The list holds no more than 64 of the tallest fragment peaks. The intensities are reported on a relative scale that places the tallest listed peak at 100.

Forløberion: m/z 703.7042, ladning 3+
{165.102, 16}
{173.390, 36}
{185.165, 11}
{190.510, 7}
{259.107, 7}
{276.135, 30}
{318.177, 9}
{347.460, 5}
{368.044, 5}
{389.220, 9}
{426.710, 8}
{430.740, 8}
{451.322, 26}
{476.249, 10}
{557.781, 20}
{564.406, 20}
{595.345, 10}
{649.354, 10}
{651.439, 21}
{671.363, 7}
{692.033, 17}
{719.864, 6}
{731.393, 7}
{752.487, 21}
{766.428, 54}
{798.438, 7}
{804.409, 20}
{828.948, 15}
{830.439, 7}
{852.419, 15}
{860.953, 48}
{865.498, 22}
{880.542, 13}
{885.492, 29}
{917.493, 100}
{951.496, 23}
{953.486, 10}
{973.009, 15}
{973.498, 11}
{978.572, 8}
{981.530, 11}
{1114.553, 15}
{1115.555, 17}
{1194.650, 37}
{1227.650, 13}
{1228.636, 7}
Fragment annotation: 318.18: y3+ +GNK, 649.35: y11++, 804.41: y13++ +M[+15.9949]Y, 860.95: y14++ +L, 917.49: y15++ +I, 981.53: y16++ +Q, 276.14: b2+ +FQ, 389.22: b3+ +I, 671.36: b10++, 828.95: y14-CH4SO++, 885.49: y15-CH4SO++, 259.11: b2-NH3+, 476.25: b7-NH3++, 973.01: b16-H2O++, 973.50: b16-NH3++
Plausible peptides:
1. FQILM[+15.9949]YRPLYFFGVGNK, probability 90%
PTMs: oxidation on M5
Formula: C103H149N23O23S
Theoretical neutral mass: 2108.0917 Da
Precursor mass error: -0.5 ppm
Share of listed intensity explained: 40%
Backbone bonds with an ion: 7 of 16
Taxon: Ferrimicrobium acidiphilum
Measured neutral mass: 2108.091 Da

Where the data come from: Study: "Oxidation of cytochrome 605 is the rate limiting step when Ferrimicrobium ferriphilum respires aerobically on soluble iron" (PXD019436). This sample is of Ferrimicrobium acidiphilum DSM 19497 origin. Experimental condition: run type: fraction series; strain: DSM 19497; material: cells; fraction: basic reverse phase fraction 06. Proteins were digested with trypsin. The instrument was Orbitrap Fusion, and the fragmentation method was HCD.